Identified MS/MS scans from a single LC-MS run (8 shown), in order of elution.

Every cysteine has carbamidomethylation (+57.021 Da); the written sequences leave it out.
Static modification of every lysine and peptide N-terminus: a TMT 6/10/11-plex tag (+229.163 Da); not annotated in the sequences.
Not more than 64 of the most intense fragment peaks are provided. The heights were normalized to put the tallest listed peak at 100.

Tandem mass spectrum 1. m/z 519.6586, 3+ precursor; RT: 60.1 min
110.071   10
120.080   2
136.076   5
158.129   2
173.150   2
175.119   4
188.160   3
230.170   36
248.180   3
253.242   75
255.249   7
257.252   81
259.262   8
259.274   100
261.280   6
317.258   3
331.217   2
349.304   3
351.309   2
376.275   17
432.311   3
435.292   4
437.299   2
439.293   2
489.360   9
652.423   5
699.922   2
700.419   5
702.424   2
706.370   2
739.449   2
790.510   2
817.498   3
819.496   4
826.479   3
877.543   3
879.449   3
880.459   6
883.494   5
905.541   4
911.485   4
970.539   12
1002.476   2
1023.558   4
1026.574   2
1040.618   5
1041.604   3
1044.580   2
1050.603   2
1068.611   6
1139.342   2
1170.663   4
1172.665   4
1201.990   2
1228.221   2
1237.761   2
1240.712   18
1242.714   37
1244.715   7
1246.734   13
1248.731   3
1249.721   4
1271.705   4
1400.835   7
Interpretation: KSGSSYIK (confidence 90%)
Elemental formula: C62[13C]12H124N13[15N]3O19 | Explained intensity: 19% | Cleavages seen: 7 of 7 | Organism: Mytilus galloprovincialis
Labelled peaks: Imm-Y at 136.076; cleaved tag at 230.170; y1 at 376.275; y2 at 489.360; y3 at 652.423; y4 at 739.449; y5 at 826.479; y6 at 883.494; b5 at 905.541; y7 at 970.539; a6 at 1040.618; b6-H2O at 1050.603; b6 at 1068.611

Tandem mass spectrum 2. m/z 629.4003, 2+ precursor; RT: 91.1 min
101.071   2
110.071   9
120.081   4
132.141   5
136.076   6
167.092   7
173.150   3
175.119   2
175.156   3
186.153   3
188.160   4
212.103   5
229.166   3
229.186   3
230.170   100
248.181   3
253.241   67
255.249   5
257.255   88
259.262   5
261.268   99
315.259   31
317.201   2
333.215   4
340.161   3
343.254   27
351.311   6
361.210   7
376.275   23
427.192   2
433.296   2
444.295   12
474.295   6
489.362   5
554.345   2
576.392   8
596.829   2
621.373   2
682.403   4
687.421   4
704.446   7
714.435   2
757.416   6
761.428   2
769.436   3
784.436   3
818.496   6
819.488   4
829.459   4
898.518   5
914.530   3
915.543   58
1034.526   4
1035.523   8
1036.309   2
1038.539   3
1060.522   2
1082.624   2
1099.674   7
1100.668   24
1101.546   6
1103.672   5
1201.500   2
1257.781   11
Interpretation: LPNQSLK (confidence 99%)
Elemental formula: C51[13C]8H102N12[15N]2O15 | Explained intensity: 38% | Cleavages seen: 6 of 6 | Organism: Mytilus galloprovincialis
Labelled peaks: Imm-Q at 101.071; cleaved tag at 230.170; a1 at 315.259; int. PNQ at 340.161; b1 at 343.254; y1 at 376.275; int. PNQS at 427.192; y2 at 489.362; b3 at 554.345; y3 at 576.392; b4 at 682.403; y4-NH3 at 687.421; y4 at 704.446; b5 at 769.436; y5 at 818.496; y6-NH3 at 898.518; y6 at 915.543

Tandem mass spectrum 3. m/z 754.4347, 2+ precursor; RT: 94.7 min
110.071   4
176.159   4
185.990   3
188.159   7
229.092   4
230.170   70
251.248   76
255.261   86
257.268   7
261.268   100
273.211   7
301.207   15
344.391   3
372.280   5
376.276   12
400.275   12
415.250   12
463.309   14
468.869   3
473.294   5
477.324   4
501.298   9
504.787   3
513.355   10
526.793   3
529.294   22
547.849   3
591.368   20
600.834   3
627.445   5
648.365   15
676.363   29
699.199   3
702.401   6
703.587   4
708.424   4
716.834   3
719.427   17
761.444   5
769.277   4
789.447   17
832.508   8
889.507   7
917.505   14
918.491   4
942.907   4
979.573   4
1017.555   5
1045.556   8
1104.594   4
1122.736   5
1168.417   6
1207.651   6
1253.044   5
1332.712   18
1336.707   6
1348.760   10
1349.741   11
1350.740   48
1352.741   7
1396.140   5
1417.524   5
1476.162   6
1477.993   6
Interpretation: ANNFLQQSK (confidence 99%)
Elemental formula: C61[13C]8H112N16[15N]2O19 | Explained intensity: 37% | Cleavages seen: 8 of 8 | Organism: Mytilus galloprovincialis
Labelled peaks: cleaved tag at 230.170; a1 at 273.211; b1 at 301.207; y1 at 376.276; b2 at 415.250; y2 at 463.309; a3 at 501.298; b3 at 529.294; y3 at 591.368; a4 at 648.365; b4 at 676.363; y4-NH3 at 702.401; y4 at 719.427; b5 at 789.447; y5 at 832.508; a6 at 889.507; b6 at 917.505; y6 at 979.573; b7 at 1045.556; y8 at 1207.651

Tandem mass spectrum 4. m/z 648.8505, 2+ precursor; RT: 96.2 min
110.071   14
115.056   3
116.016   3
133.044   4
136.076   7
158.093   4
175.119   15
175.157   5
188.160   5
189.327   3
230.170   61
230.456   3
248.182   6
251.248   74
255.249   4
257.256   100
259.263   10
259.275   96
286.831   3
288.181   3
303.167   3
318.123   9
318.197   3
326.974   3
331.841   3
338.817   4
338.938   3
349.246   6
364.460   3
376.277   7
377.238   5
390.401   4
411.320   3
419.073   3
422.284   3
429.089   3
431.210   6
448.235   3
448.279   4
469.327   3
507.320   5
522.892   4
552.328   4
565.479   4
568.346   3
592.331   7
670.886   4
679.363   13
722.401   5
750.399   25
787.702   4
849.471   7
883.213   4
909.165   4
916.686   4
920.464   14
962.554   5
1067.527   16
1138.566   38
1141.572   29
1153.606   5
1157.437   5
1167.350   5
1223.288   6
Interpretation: FASGSAVLCR (confidence 99%)
Elemental formula: C53[13C]4H94N15[15N]O16S | Explained intensity: 27% | Cleavages seen: 8 of 9
Labelled peaks: Imm-C(cam) at 133.044; y1-NH3 at 158.093; y1 at 175.119; cleaved tag at 230.170; y2-NH3 at 318.123; a1 at 349.246; b1 at 377.238; y3-NH3 at 431.210; y3 at 448.235; b2 at 448.279; a3 at 507.320; b4 at 592.331; b5 at 679.363; a6 at 722.401; b6 at 750.399; b7 at 849.471; y9 at 920.464; b8 at 962.554

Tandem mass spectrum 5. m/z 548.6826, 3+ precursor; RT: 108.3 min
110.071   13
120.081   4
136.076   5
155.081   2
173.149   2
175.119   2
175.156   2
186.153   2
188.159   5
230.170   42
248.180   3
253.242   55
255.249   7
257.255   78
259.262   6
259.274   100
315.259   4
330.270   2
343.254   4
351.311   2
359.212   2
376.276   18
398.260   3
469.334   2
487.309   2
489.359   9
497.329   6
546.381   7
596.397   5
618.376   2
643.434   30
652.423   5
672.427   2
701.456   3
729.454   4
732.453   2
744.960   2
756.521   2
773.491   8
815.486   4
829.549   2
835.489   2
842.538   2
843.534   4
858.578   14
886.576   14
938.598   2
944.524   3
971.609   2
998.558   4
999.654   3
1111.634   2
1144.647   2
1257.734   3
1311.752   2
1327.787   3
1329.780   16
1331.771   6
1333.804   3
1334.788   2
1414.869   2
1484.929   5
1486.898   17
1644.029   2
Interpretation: LKEYYLK (confidence 90%)
Elemental formula: C71[13C]12H133N12[15N]3O18 | Explained intensity: 17% | Cleavages seen: 6 of 6
Labelled peaks: Imm-Y at 136.076; cleaved tag at 230.170; a1 at 315.259; b1 at 343.254; y1 at 376.276; y2 at 489.359; y3 at 652.423; y4 at 815.486; b3 at 829.549; y5 at 944.524; parent at 1644.029
Looks chimeric with: EKGIIPGIK, charge 3, m/z 548.03; its peaks: y3 at 546.381; y4 at 643.434; y5 at 756.521; b3 at 773.491; b4 at 886.576; b5 at 999.654

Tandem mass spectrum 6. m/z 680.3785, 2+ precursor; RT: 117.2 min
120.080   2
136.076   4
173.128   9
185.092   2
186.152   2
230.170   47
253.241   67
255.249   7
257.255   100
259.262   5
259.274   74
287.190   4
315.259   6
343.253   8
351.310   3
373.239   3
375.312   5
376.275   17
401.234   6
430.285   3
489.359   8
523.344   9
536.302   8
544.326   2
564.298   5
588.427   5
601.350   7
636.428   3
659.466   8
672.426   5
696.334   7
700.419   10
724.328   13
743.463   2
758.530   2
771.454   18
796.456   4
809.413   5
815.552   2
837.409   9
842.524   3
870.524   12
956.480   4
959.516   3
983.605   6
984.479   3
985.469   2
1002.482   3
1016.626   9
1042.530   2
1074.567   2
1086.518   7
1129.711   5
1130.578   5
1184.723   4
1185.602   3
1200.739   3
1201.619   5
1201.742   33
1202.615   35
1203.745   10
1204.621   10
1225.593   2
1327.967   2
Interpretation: GNYCLFK (confidence 90%)
Elemental formula: C57[13C]8H100N12[15N]2O15S | Explained intensity: 23% | Cleavages seen: 6 of 6
Labelled peaks: Imm-F at 120.080; Imm-Y at 136.076; cleaved tag at 230.170; b1 at 287.190; a2 at 373.239; y1 at 376.275; b2 at 401.234; y2 at 523.344; a3 at 536.302; b3 at 564.298; y3 at 636.428; a4 at 696.334; b4 at 724.328; y4 at 796.456; a5 at 809.413; b5 at 837.409; a6 at 956.480; y5 at 959.516; b6 at 984.479

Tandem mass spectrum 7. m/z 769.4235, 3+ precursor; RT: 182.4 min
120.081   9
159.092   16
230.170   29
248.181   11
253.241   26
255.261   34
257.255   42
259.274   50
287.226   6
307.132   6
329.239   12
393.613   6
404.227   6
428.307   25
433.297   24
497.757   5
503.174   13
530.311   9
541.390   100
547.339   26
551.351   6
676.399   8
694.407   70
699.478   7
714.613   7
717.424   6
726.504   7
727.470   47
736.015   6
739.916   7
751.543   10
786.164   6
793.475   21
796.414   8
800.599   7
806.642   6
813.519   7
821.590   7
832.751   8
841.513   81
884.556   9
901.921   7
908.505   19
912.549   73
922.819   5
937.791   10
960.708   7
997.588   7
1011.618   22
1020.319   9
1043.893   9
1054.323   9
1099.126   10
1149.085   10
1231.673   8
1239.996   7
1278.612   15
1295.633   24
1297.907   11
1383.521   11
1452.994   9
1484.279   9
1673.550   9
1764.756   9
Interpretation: VVLWNAVSGENDVFNGK (confidence 99%)
Elemental formula: C99[13C]8H166N24[15N]2O30 | Explained intensity: 59% | Cleavages seen: 12 of 16 | Organism: Mytilus galloprovincialis
Labelled peaks: Imm-F at 120.081; Imm-W at 159.092; cleaved tag at 230.170; b1 at 329.239; b2 at 428.307; y2 at 433.297; y3-NH3 at 530.311; b3 at 541.390; y3 at 547.339; y4-H2O at 676.399; y4 at 694.407; a4 at 699.478; b4 at 727.470; y5 at 793.475; a5 at 813.519; b5 at 841.513; a6 at 884.556; y6 at 908.505; b6 at 912.549; b7 at 1011.618; y10-NH3 at 1278.612; y10 at 1295.633

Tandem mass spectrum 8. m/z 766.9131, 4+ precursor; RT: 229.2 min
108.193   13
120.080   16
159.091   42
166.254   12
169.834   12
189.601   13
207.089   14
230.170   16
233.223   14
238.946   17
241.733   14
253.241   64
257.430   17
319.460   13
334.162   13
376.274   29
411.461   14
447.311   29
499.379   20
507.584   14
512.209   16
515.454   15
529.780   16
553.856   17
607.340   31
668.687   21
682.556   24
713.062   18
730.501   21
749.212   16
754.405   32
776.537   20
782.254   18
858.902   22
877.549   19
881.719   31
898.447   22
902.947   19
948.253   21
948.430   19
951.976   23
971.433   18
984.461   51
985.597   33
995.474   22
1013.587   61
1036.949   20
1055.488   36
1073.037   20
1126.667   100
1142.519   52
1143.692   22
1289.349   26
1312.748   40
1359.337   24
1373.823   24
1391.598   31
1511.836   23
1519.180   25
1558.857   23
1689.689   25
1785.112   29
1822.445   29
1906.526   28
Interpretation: GRDVVSAVIWQAVLQASADDFCAK (confidence 90%)
Elemental formula: C130[13C]8H220N34[15N]2O40S | Explained intensity: 37% | Cleavages seen: 11 of 23 | Organism: Mytilus galloprovincialis
Labelled peaks: Imm-F at 120.080; Imm-W at 159.091; cleaved tag at 230.170; y1 at 376.274; y2 at 447.311; y3 at 607.340; y4 at 754.405; y6 at 984.461; a8 at 985.597; b8 at 1013.587; y7 at 1055.488; b9 at 1126.667; y8 at 1142.519; b10 at 1312.748; b12 at 1511.836

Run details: The sample analysed here came from Mytilus galloprovincialis. Experimental condition: run type: fraction series; material: gills; mixed conditions: control, solvent control (acetone) and TDCPP 10 µg/L at 7 and 28 days; extract: high pH reversed-phase peptide fraction; fraction: fraction 7. Proteins were digested with trypsin. Run on LTQ Orbitrap Elite.